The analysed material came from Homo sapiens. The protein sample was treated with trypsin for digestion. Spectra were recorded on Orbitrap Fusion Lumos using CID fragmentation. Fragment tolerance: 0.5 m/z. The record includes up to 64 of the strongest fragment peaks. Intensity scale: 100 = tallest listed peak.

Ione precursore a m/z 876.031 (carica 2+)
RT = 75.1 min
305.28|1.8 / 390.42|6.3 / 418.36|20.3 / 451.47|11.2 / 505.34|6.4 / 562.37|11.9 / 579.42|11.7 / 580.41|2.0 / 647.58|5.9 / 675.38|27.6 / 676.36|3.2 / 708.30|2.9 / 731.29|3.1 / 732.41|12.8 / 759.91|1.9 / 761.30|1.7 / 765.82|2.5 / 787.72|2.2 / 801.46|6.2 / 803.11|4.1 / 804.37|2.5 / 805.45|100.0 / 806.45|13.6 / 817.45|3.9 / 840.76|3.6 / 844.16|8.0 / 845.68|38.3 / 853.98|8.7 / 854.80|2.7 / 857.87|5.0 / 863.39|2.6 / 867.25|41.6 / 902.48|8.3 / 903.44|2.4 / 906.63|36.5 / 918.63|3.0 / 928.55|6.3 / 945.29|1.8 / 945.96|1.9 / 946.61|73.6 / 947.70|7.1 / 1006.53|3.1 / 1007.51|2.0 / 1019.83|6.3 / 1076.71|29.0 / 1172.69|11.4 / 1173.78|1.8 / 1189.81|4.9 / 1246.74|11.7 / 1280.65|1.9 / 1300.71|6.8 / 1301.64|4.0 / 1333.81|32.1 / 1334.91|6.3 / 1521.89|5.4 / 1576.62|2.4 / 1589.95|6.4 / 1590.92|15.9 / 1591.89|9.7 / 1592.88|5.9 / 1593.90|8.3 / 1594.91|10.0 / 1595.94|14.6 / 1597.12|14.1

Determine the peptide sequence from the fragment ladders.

Precursor m/z = 876.031, charge = 2+, neutral mass = 1750.047 Da.

y series from the C-terminal end, starting value H2O + H+ (19.018):
y1 451.47: +432.45 = K(+304.21)
y2 579.42: +127.95 = Q
y3 708.30: +128.88 = E
y4 805.45: +97.15 = P
y5 906.63: +101.18 = T
y7 1076.71: +170.08 = a gap consistent with A + V, or G + L/I
y8 1189.81: +113.10 = L/I
y9 1246.74: +56.93 = G
y10 1333.81: +87.07 = S
Difference between MH+ and the last y ion: 417.24 = L/I with the terminal +304.21

b ladder from the N-terminus, baseline proton = 1.007:
b1 418.36: +417.35 = L/I with the terminal +304.21
b2 505.34: +86.98 = S
b3 562.37: +57.03 = G
b4 675.38: +113.01 = L/I
b5 732.41: +57.03 = G
b6 845.68: +113.27 = L/I
b7 946.61: +100.93 = T
b9 1172.69: +226.08 = a gap consistent with E + P, or L/I + L/I
b10 1300.71: +128.02 = Q
Final b -> MH+ less water: 432.33 = K(+304.21)

Peptide: (tmtpro)-ISGLGLTPEQK(tmtpro) | calculated mass: 1750.049 Da. The mass differences alone cannot distinguish L from I.

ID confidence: confident
Peak assignments: a1 = 390.42, b1 = 418.36, y1 = 451.47, b2 = 505.34, b3 = 562.37, y2 = 579.42, y2 iso1 = 580.41, a4 = 647.58, b4 = 675.38, b4 iso1 = 676.36, y3 = 708.30, b5 = 732.41, y4 = 805.45, y4 iso1 = 806.45, b6 = 845.68, prec-H2O(2+) = 867.25, y5 = 906.63, a7 = 918.63, b7-H2O = 928.55, b7 = 946.61, b7 iso1 = 947.70, y7 = 1076.71, b9 = 1172.69, b9 iso1 = 1173.78, y8 = 1189.81, y9 = 1246.74, b10 = 1300.71, b10 iso1 = 1301.64, y10 = 1333.81, y10 iso1 = 1334.91